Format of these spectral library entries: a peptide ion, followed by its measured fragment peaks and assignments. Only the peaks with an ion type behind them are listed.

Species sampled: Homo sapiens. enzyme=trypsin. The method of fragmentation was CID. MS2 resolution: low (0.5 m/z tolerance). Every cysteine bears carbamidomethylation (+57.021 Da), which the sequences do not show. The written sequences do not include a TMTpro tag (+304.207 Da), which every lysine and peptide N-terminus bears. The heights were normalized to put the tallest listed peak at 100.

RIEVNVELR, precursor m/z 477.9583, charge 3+
175.20:3% y1
288.34:36% y2
352.24:6% b3 2+
458.99:5% b5 2+
508.60:8% b6 2+
573.10:100% b7 2+
629.60:12% b8 2+
729.61:3% y6
Estimated probability: 99%

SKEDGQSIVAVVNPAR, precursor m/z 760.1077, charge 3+
457.41:10% y4
534.96:100% b4 2+
556.53:10% y5
627.72:37% b6 2+
655.52:13% y6
671.12:55% b7 2+
718.58:29% b8-H2O 2+
726.60:28% y7
727.84:59% b8 2+ or y14 2+
754.45:9% prec-H2O 3+
777.40:31% b9 2+
812.87:49% b10 2+
825.67:38% y8
862.37:29% b11 2+
911.94:26% b12 2+
938.82:10% y9
1025.66:49% y10
1052.95:9% b15 2+
1068.77:9% b4
1210.96:57% y12
1211.99:43% y12 isotope
Estimated probability: 99%

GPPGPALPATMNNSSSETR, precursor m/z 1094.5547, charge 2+
362.32:8% b1
613.48:8% b4
666.53:2% y6
753.57:3% a6
780.58:2% y7
781.65:16% b6
865.64:2% y17 2+
866.75:9% a7
894.74:45% y8 or b7
914.22:100% y18 2+
1025.65:5% y9
1062.89:5% b9
1063.90:2% b9 isotope
1085.95:4% prec-H2O 2+
1126.75:8% y10
1163.93:2% b10
1197.85:2% y11
1294.85:79% y12
1295.81:9% y12 isotope
1408.00:11% y13
1523.11:3% b13
1576.08:13% y15
1577.04:2% y15 isotope
1610.18:2% b14
1633.21:6% y16
1730.26:7% y17
1810.24:2% y18-NH3
1827.25:17% y18
1828.26:3% y18 isotope
1913.39:3% b17
Estimated probability: 99%

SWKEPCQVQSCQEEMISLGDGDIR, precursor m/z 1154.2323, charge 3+
460.39:38% y4
570.65:41% b4 2+
632.52:36% y6
745.53:17% y7
763.25:58% b7 2+
812.88:64% b8 2+
832.61:100% y8
833.58:51% y8 isotope
876.82:78% b9 2+
920.33:26% b10 2+
945.70:34% y9
946.74:24% y9 isotope
1010.87:20% b3
1193.24:19% b14 2+
1205.83:19% y11
1624.10:20% b8
Estimated probability: 99%

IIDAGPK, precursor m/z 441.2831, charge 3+
274.89:65% y2 2+
323.92:46% b3 2+
338.97:4% y4 2+
388.00:38% b5 2+
418.54:4% b1
419.70:1% b1 isotope
451.48:5% y1
548.51:100% y2
549.50:11% y2 isotope
646.56:13% b3
647.58:2% b3 isotope
774.67:27% b5
775.65:5% b5 isotope
Estimated probability: 90%